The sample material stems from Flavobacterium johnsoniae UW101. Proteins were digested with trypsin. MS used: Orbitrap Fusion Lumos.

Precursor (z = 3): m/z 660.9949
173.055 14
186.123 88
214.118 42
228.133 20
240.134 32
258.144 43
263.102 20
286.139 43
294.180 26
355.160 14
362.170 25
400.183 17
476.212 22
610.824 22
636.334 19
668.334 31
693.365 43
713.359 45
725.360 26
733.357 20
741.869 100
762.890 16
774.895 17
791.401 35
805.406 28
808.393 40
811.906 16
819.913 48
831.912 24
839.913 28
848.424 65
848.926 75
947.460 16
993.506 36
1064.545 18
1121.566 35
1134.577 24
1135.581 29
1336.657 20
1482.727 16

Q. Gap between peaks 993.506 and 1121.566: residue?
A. With a residue mass of 128.059, glutamine (Q) matches the gap of 128.060.

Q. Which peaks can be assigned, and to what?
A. 294.18 -> y2 +FK, 693.37 -> y5 +NRE, 808.39 -> y6 +D, 993.51 -> y7 +K[Carbamidomethyl], 1121.57 -> y8 +Q, 610.82 -> y9^2 +V, 668.33 -> y10^2 +D, 1482.73 -> y11 +F, 741.87 -> y11^2, 791.40 -> y12^2 +V, 848.42 -> y13^2 +N, 173.06 -> b2 +DG, 286.14 -> b3 +I, 400.18 -> b4 +N, 733.36 -> y11-NH3^2, 839.91 -> y13-NH3^2, 258.14 -> a3, 186.12 -> internal-NV-CO, 214.12 -> internal-NV, 228.13 -> internal-IN, 263.10 -> internal-FD, 362.17 -> internal-VFD, 476.21 -> internal-NVFD, 848.93 -> y13^2 M+1

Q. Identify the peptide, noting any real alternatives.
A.
1. DGINVFDVQK[Carbamidomethyl]DNREFK [very likely]

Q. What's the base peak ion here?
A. m/z: 741.869 | Ion: y11^2 | Description: the last 11 residues (FDVQKDNREFK), charge 2+

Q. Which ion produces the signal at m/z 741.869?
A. The peak at m/z 741.869 is assigned to y11^2, which represents the last 11 residues (FDVQKDNREFK), charge 2+.